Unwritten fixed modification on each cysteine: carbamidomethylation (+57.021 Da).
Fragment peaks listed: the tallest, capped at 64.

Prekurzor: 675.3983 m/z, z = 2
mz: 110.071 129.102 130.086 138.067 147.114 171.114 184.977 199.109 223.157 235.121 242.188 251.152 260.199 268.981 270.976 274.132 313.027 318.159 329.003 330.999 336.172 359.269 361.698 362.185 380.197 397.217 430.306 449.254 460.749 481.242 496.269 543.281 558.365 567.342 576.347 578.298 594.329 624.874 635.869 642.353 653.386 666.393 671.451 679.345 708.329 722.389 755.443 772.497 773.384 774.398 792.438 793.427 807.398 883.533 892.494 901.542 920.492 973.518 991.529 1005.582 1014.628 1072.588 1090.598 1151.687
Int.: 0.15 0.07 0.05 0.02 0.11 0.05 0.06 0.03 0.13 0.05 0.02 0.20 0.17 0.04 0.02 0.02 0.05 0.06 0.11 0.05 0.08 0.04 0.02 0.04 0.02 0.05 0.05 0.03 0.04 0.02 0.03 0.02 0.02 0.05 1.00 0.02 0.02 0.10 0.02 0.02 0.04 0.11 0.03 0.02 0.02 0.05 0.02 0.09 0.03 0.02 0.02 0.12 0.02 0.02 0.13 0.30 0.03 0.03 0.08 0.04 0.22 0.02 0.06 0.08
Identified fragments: 147.114 y1, 260.199 y2, 359.269 y3, 430.306 y4, 558.365 y5, 671.451 y6, 772.497 y7, 901.542 y8, 1014.628 y9, 1151.687 y10, 576.347 y10^2, 624.874 y11^2, 199.109 b2, 336.172 b3, 449.254 b4, 578.298 b5, 679.345 b6, 792.438 b7, 920.492 b8, 460.749 b8^2, 991.529 b9, 496.269 b9^2, 1090.598 b10, 129.102 y1-H2O, 130.086 y1-NH3, 242.188 y2-H2O, 883.533 y8-H2O, 567.342 y10-H2O^2, 318.159 b3-H2O, 973.518 b9-H2O, 1072.588 b10-H2O, 171.114 a2, 892.494 a8, 666.393 precursor-H2O^2, 223.157 int. HL-CO, 235.121 int. PH, 251.152 int. HL, 362.185 int. HLE-H2O, 380.197 int. HLE, 481.242 int. HLET, 110.071 imm(H)
Assignment: TPHLETLQAVLK
Conf.: very strong
Elemental formula: C61H104N16O18; Theoretical neutral mass: 1348.7715 Da; Mass error: +7.8 ppm; Cleavages seen: 11 of 11; From protein: PRAME family member 17 (PRAMEF17, Q5VTA0); Organism: Homo sapiens

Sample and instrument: Sample: Homo sapiens. The peptides result from digestion with trypsin. Fragmentation: HCD.